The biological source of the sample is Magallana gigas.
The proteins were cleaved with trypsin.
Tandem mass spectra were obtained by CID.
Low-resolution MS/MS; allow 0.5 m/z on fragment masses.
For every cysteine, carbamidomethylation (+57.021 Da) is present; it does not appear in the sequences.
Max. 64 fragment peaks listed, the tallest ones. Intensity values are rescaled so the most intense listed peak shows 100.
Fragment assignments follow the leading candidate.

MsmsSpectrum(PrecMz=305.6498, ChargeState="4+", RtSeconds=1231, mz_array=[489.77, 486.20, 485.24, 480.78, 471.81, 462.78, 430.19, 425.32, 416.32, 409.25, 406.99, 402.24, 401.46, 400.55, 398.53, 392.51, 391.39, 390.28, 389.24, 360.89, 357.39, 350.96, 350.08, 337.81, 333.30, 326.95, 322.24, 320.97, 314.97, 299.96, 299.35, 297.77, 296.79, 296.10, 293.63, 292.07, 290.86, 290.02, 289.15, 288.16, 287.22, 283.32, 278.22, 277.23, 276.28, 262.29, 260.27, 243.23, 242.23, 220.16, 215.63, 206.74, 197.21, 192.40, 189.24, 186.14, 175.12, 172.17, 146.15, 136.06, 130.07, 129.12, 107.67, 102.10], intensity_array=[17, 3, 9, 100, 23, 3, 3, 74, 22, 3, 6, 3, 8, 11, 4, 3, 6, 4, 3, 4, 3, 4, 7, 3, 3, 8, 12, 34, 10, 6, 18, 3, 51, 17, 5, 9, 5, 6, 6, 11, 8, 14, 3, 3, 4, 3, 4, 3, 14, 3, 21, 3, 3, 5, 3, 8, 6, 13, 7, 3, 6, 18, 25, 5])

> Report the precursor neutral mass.
First m/z − 1.00728, then × 4: 1218.570 Da.

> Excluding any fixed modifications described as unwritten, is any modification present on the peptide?
No reportable modification.

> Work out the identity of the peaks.
292.07 is y4(2+), 425.32 is y6(2+), 489.77 is y7(2+), 326.95 is y7(3+), 242.23 is b2, 129.12 is y1-18, 480.78 is y7-18(2+)

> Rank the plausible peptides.
KIEEHFECK, high, 90%

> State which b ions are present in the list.
b2.

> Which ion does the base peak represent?
m/z 480.78 corresponds to y7-18(2+), i.e. the last 7 residues (EEHFECK), charge 2+ after loss of water.